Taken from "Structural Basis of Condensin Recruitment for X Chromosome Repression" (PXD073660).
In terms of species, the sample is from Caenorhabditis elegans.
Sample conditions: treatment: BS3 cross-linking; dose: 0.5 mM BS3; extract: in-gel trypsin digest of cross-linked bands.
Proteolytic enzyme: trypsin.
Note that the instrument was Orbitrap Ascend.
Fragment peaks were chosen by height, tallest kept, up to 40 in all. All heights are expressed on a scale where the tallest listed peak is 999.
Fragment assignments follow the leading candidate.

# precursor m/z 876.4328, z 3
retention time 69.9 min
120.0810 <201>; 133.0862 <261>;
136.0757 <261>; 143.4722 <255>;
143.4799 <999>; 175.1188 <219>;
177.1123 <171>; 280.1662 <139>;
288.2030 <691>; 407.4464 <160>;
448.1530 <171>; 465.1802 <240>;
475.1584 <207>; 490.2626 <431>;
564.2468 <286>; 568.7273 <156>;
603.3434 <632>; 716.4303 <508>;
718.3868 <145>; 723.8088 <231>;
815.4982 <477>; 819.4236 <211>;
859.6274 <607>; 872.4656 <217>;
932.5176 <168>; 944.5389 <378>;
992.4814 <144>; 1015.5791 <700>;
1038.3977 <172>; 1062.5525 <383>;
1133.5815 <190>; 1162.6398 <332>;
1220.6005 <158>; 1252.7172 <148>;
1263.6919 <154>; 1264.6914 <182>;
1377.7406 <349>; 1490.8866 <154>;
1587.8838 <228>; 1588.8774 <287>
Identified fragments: 120.0810 -> immonium F; 136.0757 -> immonium Y; 175.1188 -> y(1); 288.2030 -> y(2); 475.1584 -> int. C[Carbamidomethyl]QAD; 490.2626 -> y(4); 603.3434 -> y(5); 716.4303 -> y(6); 815.4982 -> y(7); 944.5389 -> y(8); 1015.5791 -> y(9); 1162.6398 -> y(10); 1263.6919 -> y(11); 1264.6914 -> y(11) 13C; 1377.7406 -> y(12); 1587.8838 -> y(14); 1588.8774 -> y(14) 13C
Putative peptide: [Dimethyl]-QM[Oxidation]YVC[Carbamidomethyl]QADPINTFAEVLISDLR
Posterior probability: 0.90
Mods: dimethylation on the N-terminus, oxidation on M2 and carbamidomethylation on C5
Calculated monoisotopic mass: 2626.2771 Da
Precursor mass error: -0.2 ppm
Cleavages seen: 12 of 21
Species: Caenorhabditis elegans
Stretches of unproven order: Q1-D8, P9-I10, S19-D20